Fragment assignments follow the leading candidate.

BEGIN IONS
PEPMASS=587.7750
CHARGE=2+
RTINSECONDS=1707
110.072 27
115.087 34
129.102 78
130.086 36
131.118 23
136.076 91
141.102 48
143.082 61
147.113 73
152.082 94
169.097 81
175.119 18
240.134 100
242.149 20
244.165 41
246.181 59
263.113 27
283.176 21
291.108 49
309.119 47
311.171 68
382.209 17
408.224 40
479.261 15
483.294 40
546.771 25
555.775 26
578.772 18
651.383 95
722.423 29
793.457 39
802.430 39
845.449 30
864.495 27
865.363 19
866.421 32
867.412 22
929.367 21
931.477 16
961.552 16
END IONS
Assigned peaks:
147.113: y1 +K
246.181: y2 +V
866.421: y8
309.119: b2 +(+42.01)-HE
929.367: b8
129.102: y1-H2O
130.086: y1-NH3
802.430: y8-CH4SO
931.477: y9-CH4SO
291.108: b2-H2O
865.363: b8-CH4SO
152.082: a1
555.775: prec-CH4SO++
578.772: prec-H2O++
110.072: imm. H
Best hit: (+42.01)-HESTLGM(+15.99)DVK - very weak, 35%

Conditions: Species: Drosophila melanogaster. Enzymatic digestion was performed using trypsin. Fragmentation: HCD; instrument: Q Exactive.